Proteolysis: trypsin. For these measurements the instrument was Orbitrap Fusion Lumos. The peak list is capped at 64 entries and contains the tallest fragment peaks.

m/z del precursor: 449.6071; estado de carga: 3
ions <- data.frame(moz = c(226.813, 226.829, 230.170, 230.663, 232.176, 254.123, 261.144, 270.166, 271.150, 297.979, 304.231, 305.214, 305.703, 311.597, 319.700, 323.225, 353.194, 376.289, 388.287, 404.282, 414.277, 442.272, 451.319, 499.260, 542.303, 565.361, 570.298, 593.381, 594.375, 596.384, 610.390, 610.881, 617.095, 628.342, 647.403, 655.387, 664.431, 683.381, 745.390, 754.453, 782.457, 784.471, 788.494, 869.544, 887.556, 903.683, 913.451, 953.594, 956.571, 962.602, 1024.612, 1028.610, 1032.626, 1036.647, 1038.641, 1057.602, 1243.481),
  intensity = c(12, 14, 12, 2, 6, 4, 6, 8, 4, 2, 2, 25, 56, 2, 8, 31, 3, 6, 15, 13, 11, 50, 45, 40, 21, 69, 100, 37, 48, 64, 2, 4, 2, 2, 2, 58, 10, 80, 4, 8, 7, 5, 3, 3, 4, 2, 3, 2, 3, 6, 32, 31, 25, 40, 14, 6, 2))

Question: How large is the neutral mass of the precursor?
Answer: It is 1345.799 Da, since (m/z − 1.00728) × 3 gives that value.

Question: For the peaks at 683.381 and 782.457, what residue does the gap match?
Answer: The match is valine (V): gap 99.076, residue mass 99.068.

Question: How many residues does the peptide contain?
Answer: 9 residues.

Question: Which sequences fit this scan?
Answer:
1. NRVEAIVNK[TMTpro] 99%

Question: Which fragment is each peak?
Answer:
254.123: b2-NH3
271.150: b2
305.214: intact tag
353.194: b3-NH3
451.319: y1
499.260: b4
542.303: a5
565.361: y2
570.298: b5
647.403: y3-NH3
655.387: a6
664.431: y3
683.381: b6
754.453: a7
782.457: b7

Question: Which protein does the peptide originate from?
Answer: Pmm protein (pmm, Q6MRQ8), residues 445 to 453.

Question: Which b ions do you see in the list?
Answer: b2, b4, b5, b6 and b7.

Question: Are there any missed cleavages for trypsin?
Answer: The chain stayed uncut after R2, which makes 1.

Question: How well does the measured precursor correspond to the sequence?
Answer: The theoretical m/z is 449.6074, which gives an error of -0.6 ppm.